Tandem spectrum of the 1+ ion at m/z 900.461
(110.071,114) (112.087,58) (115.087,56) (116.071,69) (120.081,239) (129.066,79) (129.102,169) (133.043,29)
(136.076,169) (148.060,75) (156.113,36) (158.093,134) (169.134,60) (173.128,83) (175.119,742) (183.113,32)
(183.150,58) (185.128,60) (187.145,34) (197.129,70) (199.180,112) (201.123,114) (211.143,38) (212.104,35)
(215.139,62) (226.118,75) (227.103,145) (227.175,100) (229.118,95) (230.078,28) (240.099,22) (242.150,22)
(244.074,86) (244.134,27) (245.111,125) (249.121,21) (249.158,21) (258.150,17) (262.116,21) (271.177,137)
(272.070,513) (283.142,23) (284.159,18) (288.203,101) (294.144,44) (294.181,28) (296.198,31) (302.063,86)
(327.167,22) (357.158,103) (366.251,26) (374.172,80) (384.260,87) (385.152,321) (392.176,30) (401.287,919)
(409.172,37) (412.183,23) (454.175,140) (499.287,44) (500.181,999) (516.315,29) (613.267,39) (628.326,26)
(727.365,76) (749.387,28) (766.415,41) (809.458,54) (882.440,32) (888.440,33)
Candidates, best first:
* (-17.03)-QC(+57.02)LDLLR (prob. 0.98)
Elemental formula: C38H65N11O12S
Theoretical neutral mass: 899.4535 Da
Share of listed intensity explained: 57%
Bond coverage: 5 of 6
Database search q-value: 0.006
Organism: Mus musculus
Precursor neutral mass: 899.454 Da
Fragment ions: 175.119 = y1, 288.203 = y2, 401.287 = y3, 516.315 = y4, 272.070 = b2, 385.152 = b3, 500.181 = b4, 613.267 = b5, 499.287 = y4-NH3, 244.074 = a2, 357.158 = a3, 199.180 = internal LL-CO, 201.123 = internal LD-CO, 227.175 = internal LL, 229.118 = internal LD, 112.087 = Imm-R-NH3, 133.043 = Imm-C(cam)

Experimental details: The sample analysed here came from Mus musculus. The proteins were cleaved with trypsin. These spectra were measured on Q Exactive HF.